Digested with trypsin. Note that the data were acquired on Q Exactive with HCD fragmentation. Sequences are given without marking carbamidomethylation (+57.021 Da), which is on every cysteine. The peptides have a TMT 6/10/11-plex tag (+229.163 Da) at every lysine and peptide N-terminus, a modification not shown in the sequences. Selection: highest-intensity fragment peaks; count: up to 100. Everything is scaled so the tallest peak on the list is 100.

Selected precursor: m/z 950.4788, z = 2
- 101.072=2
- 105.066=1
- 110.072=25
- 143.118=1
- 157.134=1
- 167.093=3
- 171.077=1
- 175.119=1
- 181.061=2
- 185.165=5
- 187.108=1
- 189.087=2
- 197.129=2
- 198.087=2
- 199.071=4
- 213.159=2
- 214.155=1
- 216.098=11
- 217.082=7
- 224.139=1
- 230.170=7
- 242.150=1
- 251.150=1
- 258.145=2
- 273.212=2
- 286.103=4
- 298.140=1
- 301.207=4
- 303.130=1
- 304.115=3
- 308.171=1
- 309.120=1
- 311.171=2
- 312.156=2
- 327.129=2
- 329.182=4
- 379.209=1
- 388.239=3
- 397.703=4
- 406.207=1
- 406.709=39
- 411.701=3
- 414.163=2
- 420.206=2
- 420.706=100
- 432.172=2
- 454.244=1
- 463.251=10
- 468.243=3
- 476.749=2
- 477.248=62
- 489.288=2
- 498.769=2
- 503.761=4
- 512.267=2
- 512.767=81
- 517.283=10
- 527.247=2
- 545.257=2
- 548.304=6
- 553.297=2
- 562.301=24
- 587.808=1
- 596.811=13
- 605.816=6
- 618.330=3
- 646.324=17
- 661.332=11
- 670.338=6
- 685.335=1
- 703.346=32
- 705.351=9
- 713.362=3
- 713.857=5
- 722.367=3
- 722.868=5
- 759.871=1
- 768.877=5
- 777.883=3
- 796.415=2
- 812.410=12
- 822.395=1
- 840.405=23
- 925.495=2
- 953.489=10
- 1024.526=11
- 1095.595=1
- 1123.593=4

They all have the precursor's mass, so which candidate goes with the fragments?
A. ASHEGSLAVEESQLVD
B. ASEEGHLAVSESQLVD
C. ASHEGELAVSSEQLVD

(B)
Per candidate, the matched b and y ions number 6 for A, 15 for B and 11 for C.

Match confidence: 99%
Peak labels:
- 101.07: imm(Q)
- 110.07: imm(H)
- 185.17: internal LV-CO
- 187.11: internal VS
- 189.09: internal SE-CO
- 198.09: internal SQ-H2O
- 199.07: internal SE-H2O
- 213.16: internal LV
- 214.16: internal QL-CO
- 216.10: internal SQ
- 217.08: internal SE
- 230.17: intact tag
- 242.15: internal QL
- 251.15: internal HL
- 258.15: internal AVS
- 273.21: a1+
- 286.10: internal SES-H2O
- 301.21: b1+
- 304.12: internal SES
- 308.17: internal GHL
- 311.17: internal SQL-H2O
- 329.18: internal SQL
- 379.21: internal GHLA
- 388.24: b2+
- 432.17: internal SESQ
- 489.29: a3+
- 503.76: b8-H2O++
- 512.77: b8++
- 517.28: b3+
- 553.30: b9-H2O++
- 562.30: b9++
- 596.81: b10-H2O++
- 605.82: b10++
- 618.33: a4+
- 646.32: b4+
- 661.33: b11-H2O++
- 670.34: b11++
- 685.34: b5-H2O+
- 703.35: b5+
- 713.86: b12++
- 768.88: b13-H2O++
- 777.88: b13++
- 812.41: a6+
- 822.40: b6-H2O+
- 840.41: b6+
- 925.50: a7+
- 953.49: b7+
- 1024.53: b8+
- 1095.60: a9+
- 1123.59: b9+